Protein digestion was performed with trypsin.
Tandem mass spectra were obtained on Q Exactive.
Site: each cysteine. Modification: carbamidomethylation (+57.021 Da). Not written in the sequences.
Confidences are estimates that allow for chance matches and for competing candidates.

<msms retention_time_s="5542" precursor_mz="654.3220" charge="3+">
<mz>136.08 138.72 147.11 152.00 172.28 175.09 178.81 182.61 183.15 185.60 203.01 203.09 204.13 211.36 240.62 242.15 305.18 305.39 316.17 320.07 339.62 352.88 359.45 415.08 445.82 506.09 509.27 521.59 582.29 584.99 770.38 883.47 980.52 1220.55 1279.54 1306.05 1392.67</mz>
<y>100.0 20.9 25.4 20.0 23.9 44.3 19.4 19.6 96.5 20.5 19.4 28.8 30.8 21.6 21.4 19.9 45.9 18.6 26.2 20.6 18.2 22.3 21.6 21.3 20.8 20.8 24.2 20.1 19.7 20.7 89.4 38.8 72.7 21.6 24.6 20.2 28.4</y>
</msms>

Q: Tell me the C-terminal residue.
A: It is lysine (K).

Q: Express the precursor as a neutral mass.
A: 1959.944 Da, where the mass equals 3 times (m/z − 1.00728).

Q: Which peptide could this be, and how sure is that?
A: AMIQSTDSFPLNFGFTGK (99%)

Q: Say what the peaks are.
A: 147.11 = y1 | 175.09 = a2 | 203.09 = b2 | 204.13 = y2 | 305.18 = y3 | 316.17 = b3 | 509.27 = y5 | 770.38 = y7 | 883.47 = y8 | 980.52 = y9